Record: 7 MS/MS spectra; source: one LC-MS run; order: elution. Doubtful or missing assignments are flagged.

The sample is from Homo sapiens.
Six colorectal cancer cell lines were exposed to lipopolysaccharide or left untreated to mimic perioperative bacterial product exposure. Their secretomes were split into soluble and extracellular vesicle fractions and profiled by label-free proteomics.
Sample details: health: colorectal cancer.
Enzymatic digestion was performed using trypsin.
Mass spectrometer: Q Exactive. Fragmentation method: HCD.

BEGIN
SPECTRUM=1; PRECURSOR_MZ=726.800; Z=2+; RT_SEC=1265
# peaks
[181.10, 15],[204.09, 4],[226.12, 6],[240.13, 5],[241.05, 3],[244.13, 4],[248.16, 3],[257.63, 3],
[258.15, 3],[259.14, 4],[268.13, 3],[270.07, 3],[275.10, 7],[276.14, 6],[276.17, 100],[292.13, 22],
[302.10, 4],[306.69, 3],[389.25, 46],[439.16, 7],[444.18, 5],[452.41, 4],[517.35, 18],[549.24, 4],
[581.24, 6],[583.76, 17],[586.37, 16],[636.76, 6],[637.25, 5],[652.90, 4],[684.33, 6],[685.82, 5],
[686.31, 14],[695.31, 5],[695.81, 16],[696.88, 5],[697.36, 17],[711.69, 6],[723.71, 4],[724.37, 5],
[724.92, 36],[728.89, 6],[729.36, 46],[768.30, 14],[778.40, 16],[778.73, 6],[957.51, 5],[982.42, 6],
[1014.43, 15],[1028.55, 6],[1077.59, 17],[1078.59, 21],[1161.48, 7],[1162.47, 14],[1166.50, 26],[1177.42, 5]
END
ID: YQM(ox)GC(triox)EC(cam)KITR, probable
Monoisotopic mass: 1451.5843 Da | Species: Homo sapiens
Fragment assignments:
276.17 y2 +TR
389.25 y3 +I
517.35 y4 +K
1014.43 y8
1161.48 y9 +M(ox)
581.24 y9^2
292.13 b2 +YQ
439.16 b3 +M(ox)
1177.42 b9
259.14 y2-NH3
549.24 y9-CH4SO^2
636.76 y10-NH3^2
275.10 b2-NH3

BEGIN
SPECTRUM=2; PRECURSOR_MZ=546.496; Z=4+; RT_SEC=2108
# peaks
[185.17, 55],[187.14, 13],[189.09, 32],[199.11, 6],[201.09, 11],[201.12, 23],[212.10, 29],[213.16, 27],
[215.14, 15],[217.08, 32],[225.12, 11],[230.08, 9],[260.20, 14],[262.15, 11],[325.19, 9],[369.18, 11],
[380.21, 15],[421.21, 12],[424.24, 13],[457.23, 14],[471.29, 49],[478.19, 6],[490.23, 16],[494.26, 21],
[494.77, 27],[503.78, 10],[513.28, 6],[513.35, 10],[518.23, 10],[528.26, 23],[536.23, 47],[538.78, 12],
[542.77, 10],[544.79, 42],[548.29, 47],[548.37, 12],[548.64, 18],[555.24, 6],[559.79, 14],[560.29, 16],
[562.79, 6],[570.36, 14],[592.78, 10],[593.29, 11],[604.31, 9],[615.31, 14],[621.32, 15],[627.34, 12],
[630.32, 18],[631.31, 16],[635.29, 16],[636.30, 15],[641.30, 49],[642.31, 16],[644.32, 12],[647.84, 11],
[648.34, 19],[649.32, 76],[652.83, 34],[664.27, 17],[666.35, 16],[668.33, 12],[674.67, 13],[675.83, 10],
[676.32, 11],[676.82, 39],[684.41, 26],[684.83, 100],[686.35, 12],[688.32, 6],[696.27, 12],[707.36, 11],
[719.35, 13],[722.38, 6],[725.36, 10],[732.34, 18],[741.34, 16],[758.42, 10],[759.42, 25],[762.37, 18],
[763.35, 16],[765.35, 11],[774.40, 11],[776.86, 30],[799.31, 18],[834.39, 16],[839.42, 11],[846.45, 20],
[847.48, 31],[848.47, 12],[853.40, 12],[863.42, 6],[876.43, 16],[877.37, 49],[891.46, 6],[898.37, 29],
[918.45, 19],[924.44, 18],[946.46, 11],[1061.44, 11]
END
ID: SEEDGLAEAPEHGT(fo)TATFHR, outside chance; alternatively SEEDGLAEAPEHGTT(fo)ATFHR, outside chance
Fragment assignments (first sequence):
560.29 y4
918.45 y8
528.26 y9^2 +H
592.78 y10^2 +E
641.30 y11^2 +P
676.82 y12^2 +A
741.34 y13^2 +E
776.86 y14^2 +A
217.08 b2 +SE
732.34 y13-H2O^2
853.40 y16-NH3^2
189.09 a2
593.29 y10^2+i

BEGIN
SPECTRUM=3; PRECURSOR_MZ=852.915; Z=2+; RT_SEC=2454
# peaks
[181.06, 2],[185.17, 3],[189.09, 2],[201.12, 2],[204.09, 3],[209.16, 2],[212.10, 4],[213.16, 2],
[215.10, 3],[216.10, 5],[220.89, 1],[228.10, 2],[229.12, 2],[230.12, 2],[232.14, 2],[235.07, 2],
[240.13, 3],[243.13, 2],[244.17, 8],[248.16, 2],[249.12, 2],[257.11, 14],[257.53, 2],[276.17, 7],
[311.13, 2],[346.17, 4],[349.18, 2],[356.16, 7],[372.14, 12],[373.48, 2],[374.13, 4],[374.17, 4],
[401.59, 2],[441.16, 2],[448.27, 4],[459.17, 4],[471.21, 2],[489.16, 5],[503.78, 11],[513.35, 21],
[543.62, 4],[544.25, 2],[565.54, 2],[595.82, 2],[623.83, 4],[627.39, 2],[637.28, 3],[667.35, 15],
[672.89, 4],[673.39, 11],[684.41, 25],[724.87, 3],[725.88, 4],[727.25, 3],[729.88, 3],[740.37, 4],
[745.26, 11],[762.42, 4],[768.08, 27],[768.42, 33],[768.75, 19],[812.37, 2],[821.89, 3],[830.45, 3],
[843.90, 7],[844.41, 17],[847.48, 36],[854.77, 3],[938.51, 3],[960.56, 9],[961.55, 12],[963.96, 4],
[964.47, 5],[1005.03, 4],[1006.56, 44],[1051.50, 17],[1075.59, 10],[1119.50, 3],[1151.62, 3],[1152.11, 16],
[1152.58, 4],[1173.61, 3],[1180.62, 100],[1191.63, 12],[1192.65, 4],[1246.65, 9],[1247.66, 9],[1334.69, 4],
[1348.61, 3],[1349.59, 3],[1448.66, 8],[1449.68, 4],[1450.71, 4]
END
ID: (fo)-EVDSGNDIYGNPIKR, probable
Monoisotopic mass: 1703.8115 Da | Species: Homo sapiens
Fragment assignments:
513.35 y4
627.39 y5 +N
684.41 y6 +G
847.48 y7 +Y
960.56 y8 +I
1075.59 y9 +D
1246.65 y11 +GN
623.83 y11^2
667.35 y12^2 +S
257.11 b2 +(fo)-EV
372.14 b3 +D
459.17 b4 +S
745.26 b7 +GND
830.45 y7-NH3
441.16 b4-H2O
727.25 b7-H2O
229.12 a2
843.90 precursor-H2O^2
844.41 precursor-NH3^2
374.13 DSGN internal
1247.66 y11+i

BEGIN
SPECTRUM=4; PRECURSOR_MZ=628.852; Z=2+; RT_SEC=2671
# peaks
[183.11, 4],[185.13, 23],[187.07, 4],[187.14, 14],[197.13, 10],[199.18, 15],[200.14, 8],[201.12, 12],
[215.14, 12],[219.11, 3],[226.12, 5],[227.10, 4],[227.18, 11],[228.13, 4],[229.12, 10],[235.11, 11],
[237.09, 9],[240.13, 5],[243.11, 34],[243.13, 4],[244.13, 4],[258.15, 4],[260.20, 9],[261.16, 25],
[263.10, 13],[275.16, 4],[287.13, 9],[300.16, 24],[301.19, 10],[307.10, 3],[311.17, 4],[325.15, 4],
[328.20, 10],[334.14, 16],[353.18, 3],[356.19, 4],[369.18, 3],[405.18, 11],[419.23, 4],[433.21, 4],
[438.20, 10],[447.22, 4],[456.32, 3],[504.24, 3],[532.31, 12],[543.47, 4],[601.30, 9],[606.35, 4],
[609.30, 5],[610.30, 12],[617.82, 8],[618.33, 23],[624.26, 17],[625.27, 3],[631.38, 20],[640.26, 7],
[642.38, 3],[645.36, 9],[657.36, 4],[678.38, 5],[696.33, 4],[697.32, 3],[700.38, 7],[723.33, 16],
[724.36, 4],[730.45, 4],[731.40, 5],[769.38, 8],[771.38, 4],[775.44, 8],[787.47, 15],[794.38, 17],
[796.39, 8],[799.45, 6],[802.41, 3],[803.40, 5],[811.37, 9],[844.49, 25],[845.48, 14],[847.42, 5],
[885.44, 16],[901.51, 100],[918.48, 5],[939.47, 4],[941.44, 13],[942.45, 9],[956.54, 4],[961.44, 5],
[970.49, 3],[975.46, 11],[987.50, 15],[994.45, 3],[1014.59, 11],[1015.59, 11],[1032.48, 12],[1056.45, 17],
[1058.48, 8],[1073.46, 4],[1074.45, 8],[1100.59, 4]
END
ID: AGNLGGGVVTIE(me)R, favoured
Fragment assignments:
532.31 y4
631.38 y5 +V
730.45 y6 +V
787.47 y7 +G
844.49 y8 +G
901.51 y9 +G
1014.59 y10 +L
243.11 b3 +AGN
356.19 b4 +L
609.30 b8-NH3
328.20 a4
228.13 LGG internal
1015.59 y10+i

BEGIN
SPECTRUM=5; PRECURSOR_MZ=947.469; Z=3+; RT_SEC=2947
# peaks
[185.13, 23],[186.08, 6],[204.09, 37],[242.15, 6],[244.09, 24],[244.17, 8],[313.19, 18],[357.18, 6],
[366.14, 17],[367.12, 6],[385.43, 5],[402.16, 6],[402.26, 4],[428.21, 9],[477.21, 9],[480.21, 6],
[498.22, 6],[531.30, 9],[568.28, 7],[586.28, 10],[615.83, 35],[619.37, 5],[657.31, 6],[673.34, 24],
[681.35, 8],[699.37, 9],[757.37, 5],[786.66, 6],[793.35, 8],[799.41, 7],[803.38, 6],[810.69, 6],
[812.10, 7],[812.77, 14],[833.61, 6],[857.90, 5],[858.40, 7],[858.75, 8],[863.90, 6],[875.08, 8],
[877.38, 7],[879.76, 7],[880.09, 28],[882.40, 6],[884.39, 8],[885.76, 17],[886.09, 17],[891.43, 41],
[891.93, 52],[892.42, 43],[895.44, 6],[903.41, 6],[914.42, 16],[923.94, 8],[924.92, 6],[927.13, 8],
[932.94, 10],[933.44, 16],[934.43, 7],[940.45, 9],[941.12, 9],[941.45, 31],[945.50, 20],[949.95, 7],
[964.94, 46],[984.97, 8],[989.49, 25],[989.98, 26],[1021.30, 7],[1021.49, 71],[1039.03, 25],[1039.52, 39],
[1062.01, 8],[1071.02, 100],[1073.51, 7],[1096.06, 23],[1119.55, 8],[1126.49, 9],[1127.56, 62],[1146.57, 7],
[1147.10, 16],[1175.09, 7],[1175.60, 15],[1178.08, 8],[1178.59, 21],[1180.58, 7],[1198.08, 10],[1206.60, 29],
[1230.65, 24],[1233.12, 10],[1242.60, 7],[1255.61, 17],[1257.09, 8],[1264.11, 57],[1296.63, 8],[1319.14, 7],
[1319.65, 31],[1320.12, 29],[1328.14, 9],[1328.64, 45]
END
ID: AIQDGTIVLM(ox)GTYDDGATKLNDEARR picked at isotope +1, secure
Monoisotopic mass: 2838.3818 Da | Species: Homo sapiens
Fragment assignments:
402.26 y3 +ARR
531.30 y4 +E
1230.65 y11
615.83 y11^2
673.34 y12^2 +D
891.43 y16^2
964.94 y17^2 +M(ox)
1021.49 y18^2 +L
1071.02 y19^2 +V
1127.56 y20^2 +I
1178.08 y21^2 +T
1206.60 y22^2 +G
1264.11 y23^2 +D
1328.14 y24^2 +Q
885.76 y24^3
185.13 b2 +AI
313.19 b3 +Q
428.21 b4 +D
586.28 b6 +GT
699.37 b7 +I
1328.64 y12-NH3
803.38 y14-H2O^2
932.94 y17-CH4SO^2
989.49 y18-CH4SO^2
1062.01 y19-H2O^2
1198.08 y22-NH3^2
1255.61 y23-NH3^2
1319.14 y24-H2O^2
568.28 b6-H2O
681.35 b7-H2O
941.12 precursor-H2O^3
941.45 precursor-NH3^3
242.15 IQ internal
244.09 QD internal
357.18 IQD internal
402.16 QDGT internal
891.93 y16^2+i
933.44 y17-CH4SO^2+i
1178.59 y21^2+i

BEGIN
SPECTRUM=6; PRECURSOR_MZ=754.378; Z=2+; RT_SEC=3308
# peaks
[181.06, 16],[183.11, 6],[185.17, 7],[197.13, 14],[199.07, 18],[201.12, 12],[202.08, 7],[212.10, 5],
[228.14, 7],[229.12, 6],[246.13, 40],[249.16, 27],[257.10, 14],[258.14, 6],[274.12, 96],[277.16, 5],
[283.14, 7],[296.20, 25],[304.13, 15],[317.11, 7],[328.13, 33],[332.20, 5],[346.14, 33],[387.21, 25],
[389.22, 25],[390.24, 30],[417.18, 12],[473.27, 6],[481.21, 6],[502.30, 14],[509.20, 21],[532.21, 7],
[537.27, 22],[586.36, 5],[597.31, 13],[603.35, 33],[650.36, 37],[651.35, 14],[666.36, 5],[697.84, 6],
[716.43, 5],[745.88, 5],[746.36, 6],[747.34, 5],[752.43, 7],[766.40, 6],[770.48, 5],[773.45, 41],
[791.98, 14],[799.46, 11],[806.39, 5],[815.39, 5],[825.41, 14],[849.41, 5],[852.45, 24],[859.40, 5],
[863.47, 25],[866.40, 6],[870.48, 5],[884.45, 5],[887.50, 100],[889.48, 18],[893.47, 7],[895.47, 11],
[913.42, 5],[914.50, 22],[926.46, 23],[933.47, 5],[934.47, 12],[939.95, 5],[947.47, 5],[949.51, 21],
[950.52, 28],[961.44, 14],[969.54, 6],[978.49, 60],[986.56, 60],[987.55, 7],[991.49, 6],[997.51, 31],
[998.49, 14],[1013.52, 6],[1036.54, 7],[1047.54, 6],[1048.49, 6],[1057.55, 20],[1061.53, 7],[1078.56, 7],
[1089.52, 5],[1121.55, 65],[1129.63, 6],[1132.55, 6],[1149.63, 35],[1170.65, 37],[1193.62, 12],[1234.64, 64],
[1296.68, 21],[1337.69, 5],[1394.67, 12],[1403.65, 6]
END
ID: IC(cam)LE(me)DNVLM(ox)SGVK, probable
Monoisotopic mass: 1506.7422 Da | Species: Homo sapiens
Fragment assignments:
390.24 y4
537.27 y5 +M(ox)
650.36 y6 +L
863.47 y8 +NV
978.49 y9 +D
1121.55 y10 +E(me)
1234.64 y11 +L
1394.67 y12 +C(cam)
697.84 y12^2
274.12 b2 +IC(cam)
387.21 b3 +L
473.27 y5-CH4SO
586.36 y6-CH4SO
914.50 y9-CH4SO
1057.55 y10-CH4SO
1170.65 y11-CH4SO
246.13 a2
417.18 C(cam)LE(me) internal
532.21 C(cam)LE(me)D internal

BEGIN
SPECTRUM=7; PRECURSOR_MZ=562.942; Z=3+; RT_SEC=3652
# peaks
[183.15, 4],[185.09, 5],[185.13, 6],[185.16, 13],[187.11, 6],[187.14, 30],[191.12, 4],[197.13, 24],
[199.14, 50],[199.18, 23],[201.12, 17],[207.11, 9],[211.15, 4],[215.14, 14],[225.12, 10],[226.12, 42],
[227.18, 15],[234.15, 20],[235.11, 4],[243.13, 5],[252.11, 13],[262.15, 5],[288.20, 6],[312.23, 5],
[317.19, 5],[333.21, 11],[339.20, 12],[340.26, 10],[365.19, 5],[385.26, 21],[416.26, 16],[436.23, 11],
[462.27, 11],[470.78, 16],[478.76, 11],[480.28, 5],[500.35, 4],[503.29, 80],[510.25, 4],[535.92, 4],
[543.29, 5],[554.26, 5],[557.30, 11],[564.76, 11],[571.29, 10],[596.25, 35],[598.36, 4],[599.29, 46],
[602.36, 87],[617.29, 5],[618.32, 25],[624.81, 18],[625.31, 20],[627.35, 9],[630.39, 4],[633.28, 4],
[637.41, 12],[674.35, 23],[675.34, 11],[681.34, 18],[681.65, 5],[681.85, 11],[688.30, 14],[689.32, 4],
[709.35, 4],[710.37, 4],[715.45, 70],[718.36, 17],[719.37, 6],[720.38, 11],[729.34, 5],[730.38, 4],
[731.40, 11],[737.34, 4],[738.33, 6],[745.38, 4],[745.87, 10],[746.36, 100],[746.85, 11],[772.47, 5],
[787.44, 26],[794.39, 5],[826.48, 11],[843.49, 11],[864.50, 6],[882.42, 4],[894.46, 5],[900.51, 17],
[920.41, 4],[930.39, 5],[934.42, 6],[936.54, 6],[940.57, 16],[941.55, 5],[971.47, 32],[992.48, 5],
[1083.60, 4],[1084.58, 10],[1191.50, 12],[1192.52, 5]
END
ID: VVIPSPC(cam)C(cam)M(ox)FFVSK, probable
Monoisotopic mass: 1685.7979 Da | Species: Homo sapiens
Fragment assignments:
234.15 y2 +SK
333.21 y3 +V
480.28 y4 +F
627.35 y5 +F
934.42 y7 +C(cam)M(ox)
1191.50 y9 +PC(cam)
596.25 y9^2
688.30 y11^2 +PS
199.14 b2 +VV
312.23 b3 +I
462.27 y4-H2O